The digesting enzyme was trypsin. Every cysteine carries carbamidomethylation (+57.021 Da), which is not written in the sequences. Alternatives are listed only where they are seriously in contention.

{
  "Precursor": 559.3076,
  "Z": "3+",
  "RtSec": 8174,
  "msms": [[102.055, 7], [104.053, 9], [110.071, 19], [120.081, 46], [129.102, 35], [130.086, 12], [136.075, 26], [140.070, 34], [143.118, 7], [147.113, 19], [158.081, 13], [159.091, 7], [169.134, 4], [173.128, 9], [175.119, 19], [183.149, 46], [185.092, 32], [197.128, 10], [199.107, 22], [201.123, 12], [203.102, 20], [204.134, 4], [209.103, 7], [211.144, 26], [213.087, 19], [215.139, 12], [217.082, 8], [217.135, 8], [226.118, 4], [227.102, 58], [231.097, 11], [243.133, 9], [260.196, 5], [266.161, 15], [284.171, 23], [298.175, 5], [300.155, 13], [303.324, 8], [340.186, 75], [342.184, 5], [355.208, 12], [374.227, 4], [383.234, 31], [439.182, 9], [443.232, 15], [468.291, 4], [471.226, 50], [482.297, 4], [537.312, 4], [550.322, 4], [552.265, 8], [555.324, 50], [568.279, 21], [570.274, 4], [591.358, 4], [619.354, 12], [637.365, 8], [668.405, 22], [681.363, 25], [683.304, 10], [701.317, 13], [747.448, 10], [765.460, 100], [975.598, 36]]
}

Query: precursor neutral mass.
Multiplying (m/z − 1.00728) by 3 gives a neutral mass of 1674.901 Da.

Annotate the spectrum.
mz,ion
147.113,y1
284.171,y2
355.208,y3
468.291,y4
555.324,y5
668.405,y6
765.460,y7
383.234,y7^2+
975.598,y9
231.097,b2
570.274,b5
701.317,b6
129.102,y1-H2O
130.086,y1-NH3
266.161,y2-H2O
537.312,y5-H2O
747.448,y7-H2O
374.227,y7-H2O^2+
213.087,b2-H2O
439.182,b4-H2O
552.265,b5-H2O
683.304,b6-H2O
102.055,a1
203.102,a2
300.155,a3
298.175,internal-PIS
340.186,internal-PEL
342.184,internal-LMP
471.226,internal-PELM
482.297,internal-PISLA
568.279,internal-PELMP
619.354,internal-PISLAH
681.363,internal-PELMPL
104.053,imm(M)
110.071,imm(H)

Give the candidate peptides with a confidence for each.
ETPELMPLPISLAHK (prob. 0.99)

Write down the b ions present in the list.
b2, b5 and b6.

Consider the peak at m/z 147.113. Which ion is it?
At m/z 147.113 the ion is y1, which denotes the last residue (K), charge 1+.

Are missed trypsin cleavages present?
Missed sites: 0.